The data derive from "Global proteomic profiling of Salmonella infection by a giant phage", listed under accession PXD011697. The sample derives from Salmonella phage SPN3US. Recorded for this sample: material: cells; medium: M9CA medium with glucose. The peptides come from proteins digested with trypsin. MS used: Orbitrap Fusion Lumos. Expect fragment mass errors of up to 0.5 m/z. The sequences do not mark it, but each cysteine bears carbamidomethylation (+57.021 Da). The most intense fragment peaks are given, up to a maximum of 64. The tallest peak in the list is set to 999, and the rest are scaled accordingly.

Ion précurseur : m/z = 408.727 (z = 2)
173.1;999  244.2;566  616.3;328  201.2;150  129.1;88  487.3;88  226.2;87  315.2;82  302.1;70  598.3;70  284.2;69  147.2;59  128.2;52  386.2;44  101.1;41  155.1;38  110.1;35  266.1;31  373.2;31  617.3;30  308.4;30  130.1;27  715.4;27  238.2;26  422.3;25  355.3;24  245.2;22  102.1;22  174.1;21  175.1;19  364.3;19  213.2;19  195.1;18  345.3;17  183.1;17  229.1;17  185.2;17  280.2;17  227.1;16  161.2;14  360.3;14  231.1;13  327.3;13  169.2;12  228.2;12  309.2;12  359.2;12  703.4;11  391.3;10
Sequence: TVETAAPK
Reliability: secure
Formula: C35H61N9O13 | Calculated mass: 815.4389 Da | Matched intensity: 75% | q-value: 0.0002
Fragment annotation: 129.1 y1-H2O+ | 147.2 y1+ | 173.1 a2+ | 201.2 b2+ | 226.2 y2-H2O+ | 244.2 y2+ | 315.2 y3+ | 386.2 y4+ | 487.3 y5+ | 598.3 y6-H2O+ | 616.3 y6+ | 617.3 y6+ 13C | 715.4 y7+